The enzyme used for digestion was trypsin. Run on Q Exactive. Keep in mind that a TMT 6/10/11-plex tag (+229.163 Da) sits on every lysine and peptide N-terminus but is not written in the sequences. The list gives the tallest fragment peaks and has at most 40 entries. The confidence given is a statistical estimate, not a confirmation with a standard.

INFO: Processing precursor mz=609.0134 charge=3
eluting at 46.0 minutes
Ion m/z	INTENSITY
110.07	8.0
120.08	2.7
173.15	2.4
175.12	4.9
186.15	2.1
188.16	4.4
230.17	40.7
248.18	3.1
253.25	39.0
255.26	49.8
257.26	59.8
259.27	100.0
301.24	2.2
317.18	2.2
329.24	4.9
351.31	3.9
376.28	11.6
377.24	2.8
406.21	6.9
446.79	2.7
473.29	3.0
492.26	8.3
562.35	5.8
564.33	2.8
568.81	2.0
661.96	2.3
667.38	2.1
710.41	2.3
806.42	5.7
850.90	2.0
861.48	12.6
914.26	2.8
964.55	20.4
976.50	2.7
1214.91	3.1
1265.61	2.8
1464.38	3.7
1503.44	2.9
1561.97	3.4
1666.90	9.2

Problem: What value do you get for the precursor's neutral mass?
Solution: 1824.018 Da, i.e. (m/z − 1.00728) × 3.

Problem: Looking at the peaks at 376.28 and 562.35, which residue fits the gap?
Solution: The gap equals 186.07 and corresponds to tryptophan (W), which has a residue mass of 186.08.

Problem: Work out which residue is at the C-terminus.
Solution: It is lysine (K).

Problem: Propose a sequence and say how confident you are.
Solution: FDKDGNQWK - 0.99

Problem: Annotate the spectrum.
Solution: 120.08 (Imm-F), 230.17 (intact tag), 376.28 (y1), 377.24 (b1), 492.26 (b2), 562.35 (y2), 667.38 (y7 2+), 861.48 (y5), 964.55 (b4), 976.50 (y6)

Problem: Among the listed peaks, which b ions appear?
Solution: b1, b2 and b4.

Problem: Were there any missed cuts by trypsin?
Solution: Yes; the enzyme missed 1, after K3.

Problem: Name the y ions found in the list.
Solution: y1, y2, y5, y6 and y7.

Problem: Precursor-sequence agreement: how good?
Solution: The m/z calculates to 609.0119, so the error is +2.5 ppm.